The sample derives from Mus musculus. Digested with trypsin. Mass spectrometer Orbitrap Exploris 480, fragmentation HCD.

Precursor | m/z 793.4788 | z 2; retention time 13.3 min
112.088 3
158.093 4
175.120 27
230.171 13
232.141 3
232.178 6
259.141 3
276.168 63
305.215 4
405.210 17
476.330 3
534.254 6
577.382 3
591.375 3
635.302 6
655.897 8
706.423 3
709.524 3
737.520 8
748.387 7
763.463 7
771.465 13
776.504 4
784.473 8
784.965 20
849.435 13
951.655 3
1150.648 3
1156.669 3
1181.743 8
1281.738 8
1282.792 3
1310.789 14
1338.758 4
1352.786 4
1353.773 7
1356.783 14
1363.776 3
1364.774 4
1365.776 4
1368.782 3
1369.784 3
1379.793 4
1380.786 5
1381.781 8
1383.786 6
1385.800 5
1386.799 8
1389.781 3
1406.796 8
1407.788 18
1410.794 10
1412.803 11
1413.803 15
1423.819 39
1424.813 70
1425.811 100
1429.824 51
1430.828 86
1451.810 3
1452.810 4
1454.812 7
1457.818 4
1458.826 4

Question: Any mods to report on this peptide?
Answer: Yes. Modification list: a TMTpro tag on the N-terminus and a TMTpro tag on K1.

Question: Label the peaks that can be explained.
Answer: {"175.120": "y1", "276.168": "y2", "405.210": "y3", "534.254": "y4", "635.302": "y5", "748.387": "y6", "849.435": "y7", "737.520": "b1", "951.655": "b3", "1181.743": "b5", "591.375": "b5²⁺", "1310.789": "b6", "655.897": "b6²⁺", "706.423": "b7²⁺", "158.093": "y1-NH3", "259.141": "y2-NH3", "709.524": "a1", "1282.792": "a6", "784.473": "precursor-H2O²⁺", "784.965": "precursor-NH3²⁺", "112.088": "imm. R-NH3", "305.215": "whole tag"}

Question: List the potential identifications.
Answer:
1. [+304.2071]-K[+304.2071]TLTEETR (almost certain)

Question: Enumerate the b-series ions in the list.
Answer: b1, b3, b5, b6 and b7.

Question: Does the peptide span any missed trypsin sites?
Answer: The enzyme failed to cut after K1, giving a count of 1.

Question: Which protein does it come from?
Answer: ATPase family AAA domain-containing protein 3A (Atad3a, Q925I1), residues 116 to 123.

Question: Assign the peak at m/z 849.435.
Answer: m/z 849.435 represents y7, namely the last 7 residues (TLTEETR), charge 1+.